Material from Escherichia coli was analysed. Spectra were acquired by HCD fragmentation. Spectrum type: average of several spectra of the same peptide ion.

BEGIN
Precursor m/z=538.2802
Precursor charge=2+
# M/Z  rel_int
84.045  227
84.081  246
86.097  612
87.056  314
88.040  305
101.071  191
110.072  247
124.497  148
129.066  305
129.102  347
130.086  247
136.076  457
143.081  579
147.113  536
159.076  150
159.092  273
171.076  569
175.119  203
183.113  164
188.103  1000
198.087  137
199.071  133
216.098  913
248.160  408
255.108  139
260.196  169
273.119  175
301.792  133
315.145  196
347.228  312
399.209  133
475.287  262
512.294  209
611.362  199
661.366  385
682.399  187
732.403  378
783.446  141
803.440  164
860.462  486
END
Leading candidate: NTGAAWQVTK
Probability correct: 0.99
Mods: none
Molecular formula: C47H74N14O15
Cleavages seen: 8 of 9
From protein: Colicin I receptor (cirA, P17315)
Taxon: Escherichia coli
Fragment assignments:
mz,ion
84.05,Q-NH3 immonium
84.08,K-NH3 immonium
87.06,a1
101.07,Q immonium
129.07,internal GA
129.10,y1-H2O
130.09,y1-NH3
143.08,internal AA
147.11,y1
159.08,internal TG
159.09,W immonium
188.10,a2
198.09,b2-H2O
199.07,b2-NH3
216.10,b2
248.16,y2
255.11,b3-H2O
273.12,b3
315.15,internal WQ
347.23,y3
475.29,y4
661.37,y5
732.40,y6
803.44,y7
860.46,y8